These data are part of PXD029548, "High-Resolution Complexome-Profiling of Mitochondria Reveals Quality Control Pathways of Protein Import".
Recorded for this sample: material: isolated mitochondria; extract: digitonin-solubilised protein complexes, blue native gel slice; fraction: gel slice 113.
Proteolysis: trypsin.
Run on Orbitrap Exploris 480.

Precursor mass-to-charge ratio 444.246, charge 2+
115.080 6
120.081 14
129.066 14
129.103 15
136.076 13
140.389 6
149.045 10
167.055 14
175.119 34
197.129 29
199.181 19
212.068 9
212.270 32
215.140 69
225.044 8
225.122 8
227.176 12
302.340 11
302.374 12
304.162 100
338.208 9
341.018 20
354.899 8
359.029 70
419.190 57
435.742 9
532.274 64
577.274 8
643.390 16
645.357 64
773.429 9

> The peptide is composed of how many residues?
7 residues in total.

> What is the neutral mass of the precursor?
886.477 Da. Working: subtract the proton mass 1.00728 from the m/z, then multiply by 2.

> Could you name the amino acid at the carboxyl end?
Arginine, written R.

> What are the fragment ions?
- y1, 175.119
- y2, 304.162
- y3, 419.190
- y4, 532.274
- y5, 645.357
- b2-H2O, 225.122
- b3-H2O, 338.208
- a2, 215.140
- internal IL-CO, 199.181
- internal IL, 227.176

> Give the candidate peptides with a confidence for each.
EILLDER
Match confidence: 99%

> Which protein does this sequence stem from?
DNA mismatch repair protein MSH1, mitochondrial (MSH1, P25846), residues 258 to 264.

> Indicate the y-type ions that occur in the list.
y1, y2, y3, y4 and y5.

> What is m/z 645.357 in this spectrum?
The peak at m/z 645.357 is the ion y5, which here means the last 5 residues (LLDER), charge 1+.